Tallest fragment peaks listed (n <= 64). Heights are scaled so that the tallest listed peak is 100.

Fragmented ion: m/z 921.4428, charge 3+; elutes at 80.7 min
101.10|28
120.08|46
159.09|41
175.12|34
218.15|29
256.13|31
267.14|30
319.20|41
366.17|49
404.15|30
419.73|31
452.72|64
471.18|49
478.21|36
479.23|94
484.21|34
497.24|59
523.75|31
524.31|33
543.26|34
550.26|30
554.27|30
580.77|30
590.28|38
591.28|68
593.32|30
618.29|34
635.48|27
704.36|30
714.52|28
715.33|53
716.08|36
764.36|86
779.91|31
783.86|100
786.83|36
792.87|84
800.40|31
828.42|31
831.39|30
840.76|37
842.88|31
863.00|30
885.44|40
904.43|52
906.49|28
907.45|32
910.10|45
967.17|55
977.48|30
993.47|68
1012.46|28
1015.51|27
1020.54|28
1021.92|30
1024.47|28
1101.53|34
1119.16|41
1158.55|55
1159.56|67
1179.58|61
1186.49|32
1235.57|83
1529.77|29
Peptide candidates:
1) (fo)-HTGPGILSMANAGPGTNGSQFFIC(cam)TAK, 0.40
2) HT(fo)GPGILSMANAGPGTNGSQFFIC(cam)TAK, 0.25
Neutral mass: 2761.307 Da
Peak identities for the leading candidate:
ion	m/z
K immonium	101.10
F immonium	120.08
y2	218.15
y3	319.20
b9-H2O^2	452.72
b5	478.21
y4	479.23
b10^2	497.24
b11^2	554.27
b12-H2O^2	580.77
b6	591.28
b13^2	618.29
b7	704.36
y14^2	764.36
y15-H2O^2	783.86
y15^2	792.87
b18^2	831.39
b9-H2O	904.43
b10	993.47
b21^2	1012.46
y9	1101.53
y10	1158.55
y10 13C	1159.56
b13	1235.57

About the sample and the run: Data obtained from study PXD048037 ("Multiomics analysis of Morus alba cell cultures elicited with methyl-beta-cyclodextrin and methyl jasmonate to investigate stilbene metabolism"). The sample originates from Morus alba. Sample details: material: suspension culture cells; extract: total protein, phenol extraction, tryptic digest; time: 72 h. Digest: trypsin. Spectra were acquired by CID fragmentation; the instrument was 6550 iFunnel Q-TOF LC/MS.